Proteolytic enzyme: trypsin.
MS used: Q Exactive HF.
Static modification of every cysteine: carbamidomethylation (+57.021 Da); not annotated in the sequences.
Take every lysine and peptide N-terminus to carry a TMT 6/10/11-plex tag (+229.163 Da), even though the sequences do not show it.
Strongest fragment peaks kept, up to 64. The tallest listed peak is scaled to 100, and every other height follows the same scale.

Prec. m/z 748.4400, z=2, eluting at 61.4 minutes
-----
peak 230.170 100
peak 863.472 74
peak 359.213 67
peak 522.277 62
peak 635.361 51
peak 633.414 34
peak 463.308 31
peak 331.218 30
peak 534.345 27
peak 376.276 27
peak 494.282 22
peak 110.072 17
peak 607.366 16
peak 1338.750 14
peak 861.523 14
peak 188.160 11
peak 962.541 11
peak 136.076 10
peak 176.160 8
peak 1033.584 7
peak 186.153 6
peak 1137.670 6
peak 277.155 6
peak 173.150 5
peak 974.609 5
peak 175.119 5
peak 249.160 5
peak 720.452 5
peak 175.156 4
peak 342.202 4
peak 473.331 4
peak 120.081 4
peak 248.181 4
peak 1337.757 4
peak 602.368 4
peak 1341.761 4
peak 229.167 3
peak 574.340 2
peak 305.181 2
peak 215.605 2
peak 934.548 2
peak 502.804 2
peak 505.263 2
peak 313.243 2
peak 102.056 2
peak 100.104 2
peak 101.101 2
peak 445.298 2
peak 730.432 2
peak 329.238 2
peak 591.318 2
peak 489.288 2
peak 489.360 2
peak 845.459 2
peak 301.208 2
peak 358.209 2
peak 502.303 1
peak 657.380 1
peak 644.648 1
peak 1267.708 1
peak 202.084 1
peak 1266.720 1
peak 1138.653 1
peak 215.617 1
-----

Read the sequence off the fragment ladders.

From precursor m/z 748.4400 and charge 2+, the neutral mass comes to 1494.865 Da.

y fragments, read from the C-terminus, starting with one water and one proton (19.018):
y1 376.276: +357.258 = K(+229.16)
y2 463.308: +87.032 = S
y3 534.345: +71.037 = A
y4 633.414: +99.069 = V
y6 861.523: +228.109 = a gap consistent with D + L/I, or E + V, or M + P
y7 974.609: +113.086 = L/I
y8 1137.670: +163.061 = Y
From the end of the y ladder to the whole peptide (MH+): 358.20 = E with the terminal +229.16

b ions, from the N-terminus, starting at a proton (1.007):
b1 359.213: +358.206 = E with the terminal +229.16
b2 522.277: +163.064 = Y
b3 635.361: +113.084 = L/I
b5 863.472: +228.111 = a gap consistent with D + L/I, or E + V, or M + P
b6 962.541: +99.069 = V
b7 1033.584: +71.043 = A
From the last b ion to the whole peptide (MH+, less water): 444.28 = a gap consistent with K(+229.16) + S

The steps fix EYL{228.111}VASK, where a mass stands for residues that they leave open. Each L may be isoleucine.

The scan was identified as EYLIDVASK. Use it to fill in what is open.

- ID: calculated 228.111, observed 228.111
Peptide mass: 1494.870 Da (calculated).

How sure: probable
Peak labels: [(102.056, "imm(E)"), (136.076, "imm(Y)"), (230.170, "whole tag"), (249.160, "internal-YL-CO"), (277.155, "internal-YL"), (331.218, "a1"), (342.202, "internal-LID"), (359.213, "b1"), (376.276, "y1"), (445.298, "y2-H2O"), (463.308, "y2"), (494.282, "a2"), (505.263, "internal-YLID"), (522.277, "b2"), (534.345, "y3"), (607.366, "a3"), (633.414, "y4"), (635.361, "b3"), (730.432, "b4-H2O"), (845.459, "b5-H2O"), (861.523, "y6"), (863.472, "b5"), (934.548, "a6"), (962.541, "b6"), (974.609, "y7"), (1033.584, "b7"), (1137.670, "y8")]